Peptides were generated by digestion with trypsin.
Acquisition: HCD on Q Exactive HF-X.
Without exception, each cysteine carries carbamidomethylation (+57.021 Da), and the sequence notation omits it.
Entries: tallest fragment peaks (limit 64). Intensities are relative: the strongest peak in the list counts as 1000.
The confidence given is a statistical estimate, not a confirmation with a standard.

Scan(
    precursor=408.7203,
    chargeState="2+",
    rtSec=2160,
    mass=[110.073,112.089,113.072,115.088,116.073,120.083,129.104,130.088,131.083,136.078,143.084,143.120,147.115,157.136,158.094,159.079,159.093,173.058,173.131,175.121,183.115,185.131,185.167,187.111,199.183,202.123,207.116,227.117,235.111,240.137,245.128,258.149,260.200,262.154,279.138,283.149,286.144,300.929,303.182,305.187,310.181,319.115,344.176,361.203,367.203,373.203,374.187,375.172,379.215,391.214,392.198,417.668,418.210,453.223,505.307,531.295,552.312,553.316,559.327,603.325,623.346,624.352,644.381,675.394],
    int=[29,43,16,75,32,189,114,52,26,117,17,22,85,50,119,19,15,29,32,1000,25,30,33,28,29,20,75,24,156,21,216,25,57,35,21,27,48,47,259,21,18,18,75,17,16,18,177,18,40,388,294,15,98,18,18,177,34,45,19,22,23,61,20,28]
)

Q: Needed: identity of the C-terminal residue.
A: Arginine (R).

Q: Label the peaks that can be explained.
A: 112.089 imm. R-NH3; 158.094 y1-NH3+; 173.058 b2+; 175.121 y1+; 258.149 a3+; 286.144 b3+; 303.182 y2+; 418.210 y3+; 531.295 y4+; 644.381 y5+

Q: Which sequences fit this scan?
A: DGLLDQR (highly likely)

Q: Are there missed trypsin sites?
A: No.